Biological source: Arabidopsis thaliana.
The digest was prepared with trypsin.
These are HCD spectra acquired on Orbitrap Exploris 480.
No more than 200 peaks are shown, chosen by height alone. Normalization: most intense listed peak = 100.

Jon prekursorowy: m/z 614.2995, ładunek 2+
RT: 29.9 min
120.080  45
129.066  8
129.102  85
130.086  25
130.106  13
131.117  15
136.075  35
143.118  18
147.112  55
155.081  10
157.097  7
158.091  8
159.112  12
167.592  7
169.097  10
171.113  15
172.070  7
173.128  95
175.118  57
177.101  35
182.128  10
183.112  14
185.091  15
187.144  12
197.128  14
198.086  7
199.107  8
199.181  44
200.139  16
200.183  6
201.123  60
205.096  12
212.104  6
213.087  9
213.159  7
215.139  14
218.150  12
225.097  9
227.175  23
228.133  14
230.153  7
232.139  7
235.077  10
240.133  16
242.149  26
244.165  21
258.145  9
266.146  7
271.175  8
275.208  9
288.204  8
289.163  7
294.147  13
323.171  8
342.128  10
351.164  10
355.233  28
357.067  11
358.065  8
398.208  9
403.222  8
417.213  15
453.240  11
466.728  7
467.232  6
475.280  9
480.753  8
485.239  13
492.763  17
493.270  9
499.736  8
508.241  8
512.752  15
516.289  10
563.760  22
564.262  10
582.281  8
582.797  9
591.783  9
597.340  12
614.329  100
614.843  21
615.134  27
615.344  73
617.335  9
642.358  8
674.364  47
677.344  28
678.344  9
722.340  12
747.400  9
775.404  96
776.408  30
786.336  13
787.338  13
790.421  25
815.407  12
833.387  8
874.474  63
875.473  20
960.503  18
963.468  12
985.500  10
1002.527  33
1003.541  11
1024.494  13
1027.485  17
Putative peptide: TVLQYDDVM[Oxidation]K
ID confidence: 98%
Modifications: oxidation on M9
Monoisotopic mass: 1226.5853 Da
Matched intensity: 21%
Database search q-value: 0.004
Peak assignments: 129.10: y1-H2O; 130.09: y1-NH3; 130.11: y1-H2O M+1; 136.08: Y immonium; 147.11: y1; 173.13: a2; 183.11: b2-H2O; 201.12: b2; 294.15: y2; 508.24: y4; 786.34: y6; 1027.49: y8
Probable second peptide in the scan: LLQVTGTVQNR (2+), giving 175.12: y1; 227.18: b2; 289.16: y2; 355.23: b3; 516.29: y4; 617.34: y5; 775.40: y7; 874.47: y8; 1002.53: y9